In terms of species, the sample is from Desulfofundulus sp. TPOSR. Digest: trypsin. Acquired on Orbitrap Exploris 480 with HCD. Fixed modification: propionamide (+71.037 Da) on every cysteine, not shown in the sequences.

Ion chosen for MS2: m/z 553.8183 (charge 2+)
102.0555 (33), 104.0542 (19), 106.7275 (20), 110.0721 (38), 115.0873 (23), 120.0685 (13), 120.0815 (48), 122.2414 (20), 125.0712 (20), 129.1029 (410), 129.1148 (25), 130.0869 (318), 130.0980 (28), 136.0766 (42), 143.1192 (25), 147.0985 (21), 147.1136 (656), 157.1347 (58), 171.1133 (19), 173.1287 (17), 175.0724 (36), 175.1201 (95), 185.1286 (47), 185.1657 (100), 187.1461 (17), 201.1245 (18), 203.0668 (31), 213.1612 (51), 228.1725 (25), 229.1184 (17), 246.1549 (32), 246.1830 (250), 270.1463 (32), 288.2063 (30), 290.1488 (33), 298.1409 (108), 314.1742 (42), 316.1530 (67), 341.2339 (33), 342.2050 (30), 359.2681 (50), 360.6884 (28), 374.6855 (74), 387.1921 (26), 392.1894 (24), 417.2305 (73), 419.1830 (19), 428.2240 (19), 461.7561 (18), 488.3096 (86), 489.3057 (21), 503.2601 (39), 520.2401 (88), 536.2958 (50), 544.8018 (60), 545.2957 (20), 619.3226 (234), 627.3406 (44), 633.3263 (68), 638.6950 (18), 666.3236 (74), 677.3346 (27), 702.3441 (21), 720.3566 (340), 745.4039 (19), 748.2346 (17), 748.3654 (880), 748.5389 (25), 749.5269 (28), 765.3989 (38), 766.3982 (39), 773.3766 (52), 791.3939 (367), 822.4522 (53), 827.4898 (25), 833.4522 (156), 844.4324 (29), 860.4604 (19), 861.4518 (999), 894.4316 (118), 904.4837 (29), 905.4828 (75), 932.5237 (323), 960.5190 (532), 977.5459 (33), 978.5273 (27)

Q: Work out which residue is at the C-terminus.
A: Lysine, written K.

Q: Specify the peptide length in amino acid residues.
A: 9 residues in total.

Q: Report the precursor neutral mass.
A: Neutral mass = 2 × (m/z − 1.00728) = 1105.622 Da.

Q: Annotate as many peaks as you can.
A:
y(1)+: 147.11
y(2)+: 246.18
y(3)+: 359.27
y(4)+: 488.31
y(6)+: 766.40
y(7)++: 461.76
b(2)+: 185.13
b(3)+: 341.23
b(5)+: 619.32
b(6)+: 748.37
b(6)++: 374.69
b(7)+: 861.45
b(8)+: 960.52
y(1)-H2O+: 129.10
y(1)-NH3+: 130.09
y(2)-H2O+: 228.17
y(7)-H2O+: 904.48
y(7)-NH3+: 905.48
b(7)-NH3+: 844.43
a(2)+: 157.13
a(7)+: 833.45
a(8)+: 932.52
LV-CO internal: 185.17
LV internal: 213.16
ELV internal: 342.21
immonium E: 102.06
immonium R: 129.11
immonium Y: 136.08

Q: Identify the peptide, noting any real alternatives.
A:
#1 ALRYDELVK, probability 99%
Looks chimeric with: DSIASITEDR (2+), giving y(1)+ 175.12, b(2)+ 203.07, y(2)+ 290.15, b(3)+ 316.15, b(4)+ 387.19, y(4)+ 520.24, y(5)+ 633.33, y(6)+ 720.36, y(7)+ 791.39